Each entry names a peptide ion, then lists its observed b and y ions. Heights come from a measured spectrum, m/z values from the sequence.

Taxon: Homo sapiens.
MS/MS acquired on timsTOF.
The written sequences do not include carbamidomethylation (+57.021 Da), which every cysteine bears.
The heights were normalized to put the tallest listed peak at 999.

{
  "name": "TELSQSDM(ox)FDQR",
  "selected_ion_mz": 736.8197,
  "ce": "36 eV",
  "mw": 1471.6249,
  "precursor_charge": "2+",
  "ms2": [[231.098, 651, "b2"], [344.182, 464, "b3"], [431.214, 999, "b4"], [559.272, 687, "b5"], [565.273, 928, "y4"], [712.308, 490, "y5"], [761.331, 660, "b7"], [827.335, 901, "y6"], [908.367, 464, "b8"], [914.367, 366, "y7"], [1042.426, 241, "y8"], [1129.458, 758, "y9"], [1242.542, 562, "y10"]]
}

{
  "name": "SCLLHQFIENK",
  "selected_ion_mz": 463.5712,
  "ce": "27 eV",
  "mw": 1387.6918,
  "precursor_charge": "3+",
  "ms2": [[248.070, 993, "b2"], [361.154, 438, "b3"], [390.198, 759, "y3"], [458.238, 882, "y7++"], [500.258, 358, "b8++"], [503.282, 308, "y4"], [514.780, 407, "y8++"], [571.322, 999, "y9++"], [611.297, 567, "b5"], [621.800, 401, "b10++"], [650.351, 462, "y5"], [651.337, 555, "y10++"], [739.356, 796, "b6"], [778.409, 407, "y6"], [915.468, 796, "y7"], [1028.552, 160, "y8"]]
}

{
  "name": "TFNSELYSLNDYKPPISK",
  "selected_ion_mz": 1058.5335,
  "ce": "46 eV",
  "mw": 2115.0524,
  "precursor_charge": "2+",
  "ms2": [[444.282, 693, "y4"], [450.198, 999, "b4"], [541.334, 604, "y5"], [579.241, 358, "b5"], [692.325, 395, "b6"], [832.493, 559, "y7"], [947.520, 671, "y8"], [1061.563, 693, "y9"], [1169.547, 388, "b10"], [1261.679, 373, "y11"], [1575.733, 343, "b13"]]
}

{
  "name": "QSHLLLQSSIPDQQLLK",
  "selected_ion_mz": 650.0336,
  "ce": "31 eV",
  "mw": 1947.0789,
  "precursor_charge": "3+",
  "ms2": [[260.197, 198, "y2"], [353.157, 193, "b3"], [373.281, 254, "y3"], [410.737, 359, "b7++"], [421.243, 723, "y7++"], [466.241, 210, "b4"], [477.785, 318, "y8++"], [497.769, 183, "b9++"], [501.340, 296, "y4"], [579.325, 156, "b5"], [629.398, 171, "y5"], [692.409, 183, "b6"], [724.381, 178, "b13++"], [744.425, 173, "y6"], [788.410, 151, "b14++"], [820.468, 166, "b7"], [841.478, 999, "y7"], [907.500, 169, "b8"], [954.562, 225, "y8"], [994.532, 190, "b9"], [1041.594, 183, "y9"], [1107.616, 127, "b10"], [1128.626, 215, "y10"], [1256.684, 139, "y11"]]
}

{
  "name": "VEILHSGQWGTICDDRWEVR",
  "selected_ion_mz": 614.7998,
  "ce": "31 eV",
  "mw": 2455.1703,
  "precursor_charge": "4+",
  "ms2": [[229.118, 396, "b2"], [274.187, 121, "y2"], [342.202, 472, "b3"], [430.722, 534, "y6++"], [455.286, 145, "b4"], [568.251, 906, "y8++"], [589.309, 165, "y4"], [624.793, 403, "y9++"], [661.349, 217, "b12++"], [675.317, 458, "y10++"], [679.377, 165, "b6"], [703.828, 999, "y11++"], [741.364, 245, "b13++"], [745.410, 255, "y5"], [796.867, 462, "y12++"], [864.457, 220, "b8"], [889.407, 317, "y14++"], [932.923, 420, "y15++"], [934.441, 310, "b16++"], [1001.453, 193, "y16++"], [1050.537, 152, "b9"], [1057.995, 282, "y17++"], [1208.606, 179, "b11"]]
}

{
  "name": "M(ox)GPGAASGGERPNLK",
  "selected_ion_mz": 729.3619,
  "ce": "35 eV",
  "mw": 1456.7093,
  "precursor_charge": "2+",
  "ms2": [[359.138, 585, "b4"], [430.175, 999, "b5"], [471.293, 820, "y4"], [501.213, 747, "b6"], [588.245, 983, "b7"], [627.394, 812, "y5"], [756.436, 763, "y6"], [813.458, 430, "y7"], [870.479, 788, "y8"], [957.511, 341, "y9"], [987.431, 625, "b11"], [1028.548, 641, "y10"], [1099.585, 284, "y11"], [1156.607, 333, "y12"], [1253.660, 276, "y13"], [1311.611, 422, "b14"]]
}

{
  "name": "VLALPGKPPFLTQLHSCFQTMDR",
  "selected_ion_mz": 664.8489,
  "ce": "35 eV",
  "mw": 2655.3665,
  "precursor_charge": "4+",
  "ms2": [[284.197, 999, "b3"], [397.281, 603, "b4"], [522.234, 427, "y4"], [797.361, 314, "y6"], [806.982, 515, "b15++"], [940.943, 346, "y15++"], [957.392, 195, "y7"], [989.469, 565, "y16++"], [1044.424, 597, "y8"], [1130.554, 565, "y19++"], [1181.483, 346, "y9"], [1422.625, 207, "y11"]]
}

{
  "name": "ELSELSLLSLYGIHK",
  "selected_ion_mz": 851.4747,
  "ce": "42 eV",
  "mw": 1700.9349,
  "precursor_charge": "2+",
  "ms2": [[243.134, 245, "b2"], [284.172, 324, "y2"], [330.166, 278, "b3"], [397.256, 408, "y3"], [454.277, 139, "y4"], [459.209, 360, "b4"], [572.293, 390, "b5"], [617.341, 401, "y5"], [659.325, 476, "b6"], [730.425, 232, "y6"], [772.409, 161, "b7"], [817.457, 999, "y7"], [885.493, 185, "b8"], [930.541, 406, "y8"], [972.525, 176, "b9"], [1043.625, 300, "y9"], [1085.609, 106, "b10"], [1130.657, 205, "y10"], [1243.741, 106, "y11"], [1248.672, 53, "b11"], [1372.783, 161, "y12"], [1418.778, 99, "b13"], [1459.816, 192, "y13"]]
}

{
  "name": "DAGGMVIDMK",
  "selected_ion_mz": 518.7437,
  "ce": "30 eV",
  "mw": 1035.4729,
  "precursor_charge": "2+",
  "ms2": [[278.153, 758, "y2"], [301.114, 827, "b4"], [393.180, 781, "y3"], [432.155, 373, "b5"], [506.264, 723, "y4"], [531.223, 505, "b6"], [605.333, 539, "y5"], [736.373, 408, "y6"], [759.334, 396, "b8"], [793.395, 385, "y7"], [850.416, 999, "y8"]]
}

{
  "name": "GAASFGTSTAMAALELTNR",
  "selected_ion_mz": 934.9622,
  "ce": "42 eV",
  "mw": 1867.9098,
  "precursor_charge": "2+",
  "ms2": [[390.210, 641, "y3"], [745.420, 999, "y6"], [816.457, 688, "y7"], [887.495, 744, "y8"], [982.430, 283, "b11"], [1018.535, 584, "y9"], [1190.620, 424, "y11"], [1277.652, 584, "y12"]]
}

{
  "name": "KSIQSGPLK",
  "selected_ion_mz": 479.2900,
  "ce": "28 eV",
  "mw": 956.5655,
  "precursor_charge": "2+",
  "ms2": [[329.218, 378, "b3"], [357.250, 433, "y3"], [414.271, 818, "y4"], [501.303, 889, "y5"], [544.309, 999, "b5"], [601.330, 566, "b6"], [629.362, 511, "y6"], [698.383, 244, "b7"], [742.446, 480, "y7"], [811.467, 252, "b8"], [829.478, 472, "y8"]]
}